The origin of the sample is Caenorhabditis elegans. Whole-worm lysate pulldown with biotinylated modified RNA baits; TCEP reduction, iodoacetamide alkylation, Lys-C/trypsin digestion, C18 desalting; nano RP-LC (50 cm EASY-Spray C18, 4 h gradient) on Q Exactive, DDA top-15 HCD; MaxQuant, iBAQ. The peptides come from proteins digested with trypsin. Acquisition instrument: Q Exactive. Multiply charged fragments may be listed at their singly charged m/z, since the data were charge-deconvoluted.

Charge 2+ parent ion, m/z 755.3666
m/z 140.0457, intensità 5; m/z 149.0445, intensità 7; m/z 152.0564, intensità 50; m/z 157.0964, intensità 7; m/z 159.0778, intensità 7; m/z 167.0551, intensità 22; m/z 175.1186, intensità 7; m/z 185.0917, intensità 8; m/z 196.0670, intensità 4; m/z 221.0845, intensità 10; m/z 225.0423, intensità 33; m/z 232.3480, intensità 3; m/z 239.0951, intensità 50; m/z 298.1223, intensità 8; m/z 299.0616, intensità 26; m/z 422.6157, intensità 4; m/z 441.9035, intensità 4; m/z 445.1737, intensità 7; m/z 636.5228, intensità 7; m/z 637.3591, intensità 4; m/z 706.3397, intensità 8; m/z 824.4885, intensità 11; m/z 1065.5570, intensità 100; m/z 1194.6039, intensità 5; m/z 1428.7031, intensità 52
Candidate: SPMEPTETVYSIR
Assignment confidence: 0.90
Chemical formula: C65H104N16O23S
Precursor mass error: +0.4 ppm
Share of listed intensity explained: 33%
Bond coverage: 5 of 12
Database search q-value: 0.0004
Organism: Caenorhabditis elegans
Precursor neutral mass: 1508.719 Da
Order not fixed by the main ion series: S1-P2, P5-T8, V9-I12
Labelled peaks:
m/z 140.0457, intensità 5 [?]; m/z 149.0445, intensità 7 [?]; m/z 152.0564, intensità 50 [?]; m/z 157.0964, intensità 7 [a2]; m/z 159.0778, intensità 7 [?]; m/z 167.0551, intensità 22 [?]; m/z 175.1186, intensità 7 [y1]; m/z 185.0917, intensità 8 [b2]; m/z 196.0670, intensità 4 [?]; m/z 221.0845, intensità 10 [?]; m/z 225.0423, intensità 33 [?]; m/z 232.3480, intensità 3 [?]; m/z 239.0951, intensità 50 [?]; m/z 298.1223, intensità 8 [b3-H2O]; m/z 299.0616, intensità 26 [?]; m/z 422.6157, intensità 4 [?]; m/z 441.9035, intensità 4 [?]; m/z 445.1737, intensità 7 [b4]; m/z 636.5228, intensità 7 [?]; m/z 637.3591, intensità 4 [y5]; m/z 706.3397, intensità 8 [?]; m/z 824.4885, intensità 11 [?]; m/z 1065.5570, intensità 100 [y9]; m/z 1194.6039, intensità 5 [y10]; m/z 1428.7031, intensità 52 [?]